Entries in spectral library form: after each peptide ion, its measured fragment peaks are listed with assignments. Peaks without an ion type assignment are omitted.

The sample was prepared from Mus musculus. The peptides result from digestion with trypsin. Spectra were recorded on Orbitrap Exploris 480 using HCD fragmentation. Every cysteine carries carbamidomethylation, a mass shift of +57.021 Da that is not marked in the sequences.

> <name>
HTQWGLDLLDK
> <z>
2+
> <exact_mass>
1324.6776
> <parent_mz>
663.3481
1188.626 : 37% [y10]; 1179.583 : 12% [b10]; 1087.580 : 20% [y9]; 1070.562 : 16% [y9-NH3]; 959.519 : 28% [y8]; 951.463 : 19% [b8];
838.379 : 27% [b7]; 773.445 : 19% [y7]; 654.341 : 99% [precursor-H2O 2+]; 488.313 : 22% [y4]; 375.225 : 13% [y3]; 262.140 : 42% [y2];
244.129 : 10% [y2-H2O]; 239.114 : 53% [b2]; 159.092 : 22% [imm(W)]; 147.113 : 44% [y1]; 130.086 : 28% [y1-NH3]; 129.102 : 62% [y1-H2O];
110.071 : 100% [imm(H)]
Assignment confidence: very strong, 99%